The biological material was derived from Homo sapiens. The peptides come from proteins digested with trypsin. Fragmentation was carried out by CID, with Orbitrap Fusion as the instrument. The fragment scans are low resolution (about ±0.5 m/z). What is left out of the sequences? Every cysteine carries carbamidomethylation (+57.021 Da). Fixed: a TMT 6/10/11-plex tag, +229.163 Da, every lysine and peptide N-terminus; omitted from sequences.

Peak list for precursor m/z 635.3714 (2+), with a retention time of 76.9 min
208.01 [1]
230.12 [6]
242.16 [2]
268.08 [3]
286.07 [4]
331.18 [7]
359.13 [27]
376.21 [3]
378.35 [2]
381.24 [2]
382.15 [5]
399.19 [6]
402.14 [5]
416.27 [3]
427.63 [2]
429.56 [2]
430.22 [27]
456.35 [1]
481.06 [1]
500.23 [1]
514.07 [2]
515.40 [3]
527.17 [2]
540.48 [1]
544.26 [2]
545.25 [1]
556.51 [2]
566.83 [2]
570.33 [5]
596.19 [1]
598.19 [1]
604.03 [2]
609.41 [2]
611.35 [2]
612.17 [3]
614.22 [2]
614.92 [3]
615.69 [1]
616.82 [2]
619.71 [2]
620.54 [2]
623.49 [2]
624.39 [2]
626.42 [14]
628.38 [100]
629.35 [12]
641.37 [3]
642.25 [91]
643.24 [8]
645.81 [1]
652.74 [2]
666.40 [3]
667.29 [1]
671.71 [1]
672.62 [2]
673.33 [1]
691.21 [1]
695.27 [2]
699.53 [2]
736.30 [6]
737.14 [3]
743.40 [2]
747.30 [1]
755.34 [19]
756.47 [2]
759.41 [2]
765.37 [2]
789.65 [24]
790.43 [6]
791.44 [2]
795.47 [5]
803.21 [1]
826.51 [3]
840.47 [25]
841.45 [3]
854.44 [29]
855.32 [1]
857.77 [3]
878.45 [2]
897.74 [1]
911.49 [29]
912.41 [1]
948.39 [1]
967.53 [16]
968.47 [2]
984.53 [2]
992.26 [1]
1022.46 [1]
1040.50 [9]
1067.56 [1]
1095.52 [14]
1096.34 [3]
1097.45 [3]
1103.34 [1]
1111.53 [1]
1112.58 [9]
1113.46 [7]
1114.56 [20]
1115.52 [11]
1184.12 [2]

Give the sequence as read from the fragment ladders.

For the precursor at m/z 635.3714 in charge state 2+, the neutral mass is 1268.728 Da.

y ladder (C-terminus first), start = water + proton (19.018):
y ion 416.27: +397.25 = a gap, not read here
y ion 515.40: +99.13 = V
y ion 628.38: +112.98 = L/I
y ion 743.40: +115.02 = D
y ion 840.47: +97.07 = P
y ion 911.49: +71.02 = A
Interval from the last y ion to the full peptide (MH+): 358.25 = E with the terminal +229.16

The b-ion series, read from the N-terminus, with a start of 1.007 (one proton):
b1 359.13: +358.12 = E with the terminal +229.16
b2 430.22: +71.09 = A
b4 642.25: +212.03 = a gap, perhaps D + P, or L/I + V
b5 755.34: +113.09 = L/I
b6 854.44: +99.10 = V
b7 967.53: +113.09 = L/I
b8 1095.52: +127.99 = Q
From the last b ion up to MH+ less water: 156.20 = R

The assignment is EAPDLVLQR, and calculation gives its mass as 1268.729 Da. The ladders do not distinguish L from I.

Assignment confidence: confident
Matched peaks:
| m/z | ion |
|---|---|
| 416.27 | y3 +LQR |
| 515.40 | y4 +V |
| 628.38 | y5 +L |
| 743.40 | y6 +D |
| 840.47 | y7 +P |
| 911.49 | y8 +A |
| 359.13 | b1 +E |
| 430.22 | b2 +A |
| 642.25 | b4 +PD |
| 755.34 | b5 +L |
| 854.44 | b6 +V |
| 967.53 | b7 +L |
| 1095.52 | b8 +Q |
| 286.07 | y2-NH3 |
| 399.19 | y3-NH3 |
| 611.35 | y5-NH3 |
| 624.39 | b4-H2O |
| 331.18 | a1 |
| 402.14 | a2 |
| 626.42 | precursor-H2O(2+) |
| 629.35 | y5 isotope |
| 643.24 | b4 isotope |
| 756.47 | b5 isotope |
| 841.45 | y7 isotope |
| 855.32 | b6 isotope |
| 912.41 | y8 isotope |
| 968.47 | b7 isotope |
| 1096.34 | b8 isotope |